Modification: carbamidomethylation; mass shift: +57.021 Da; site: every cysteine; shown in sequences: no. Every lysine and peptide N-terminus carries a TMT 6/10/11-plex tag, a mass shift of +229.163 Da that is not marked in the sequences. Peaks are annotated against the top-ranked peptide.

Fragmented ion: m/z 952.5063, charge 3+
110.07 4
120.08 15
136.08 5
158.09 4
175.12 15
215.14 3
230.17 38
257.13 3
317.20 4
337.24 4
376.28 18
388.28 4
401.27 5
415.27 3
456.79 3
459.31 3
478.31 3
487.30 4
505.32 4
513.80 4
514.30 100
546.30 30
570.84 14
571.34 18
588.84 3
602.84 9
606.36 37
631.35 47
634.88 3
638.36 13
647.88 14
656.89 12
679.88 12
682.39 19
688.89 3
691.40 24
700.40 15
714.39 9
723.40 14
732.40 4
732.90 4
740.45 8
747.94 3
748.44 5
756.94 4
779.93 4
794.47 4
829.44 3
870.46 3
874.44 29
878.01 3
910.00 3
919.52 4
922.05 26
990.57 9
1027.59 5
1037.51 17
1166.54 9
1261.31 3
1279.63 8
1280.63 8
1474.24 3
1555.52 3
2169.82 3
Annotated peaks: 175.12 (y1), 631.35 (y6), 874.44 (y9), 1037.51 (y10), 1166.54 (y11), 1279.63 (y12), 415.27 (b3²⁺), 546.30 (b5²⁺), 602.84 (b6²⁺), 638.36 (b7²⁺), 688.89 (b8²⁺), 732.40 (b9²⁺), 910.00 (b12²⁺), 158.09 (y1-NH3), 1027.59 (b5-CH4SO), 679.88 (b8-H2O²⁺), 723.40 (b9-H2O²⁺), 779.93 (b10-H2O²⁺), 257.13 (internal ANA), 136.08 (Imm-Y), 230.17 (cleaved tag), 732.90 (b9²⁺ iso1), 1280.63 (y12 iso1)
Top hit: KNQM(ox)DIATSLLEYGADANAVTR
How sure: 99%
Chemical formula: C116[13C]8H205N31[15N]2O41S
Calculated mass: 2854.4901 Da
Intensity explained: 40%
Protein's organism: Mus musculus
Neutral mass: 2854.497 Da
Stretches of unproven order: K1-Q3, M4-D5, G14-D16, A17-T21

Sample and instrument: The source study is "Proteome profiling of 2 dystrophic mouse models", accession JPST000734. Sample: Mus musculus. Sample conditions: strain: C57BL/6 background; material: tibialis anterior muscle; health: mixed: healthy and Duchenne muscular dystrophy models; time: 80 weeks of age; multiplexed genotypes: wild type, mdx, mdx52 (3 mice each); fraction: IEF fraction 51. The proteins had been digested by trypsin. Recorded with HCD fragmentation (instrument: Q Exactive).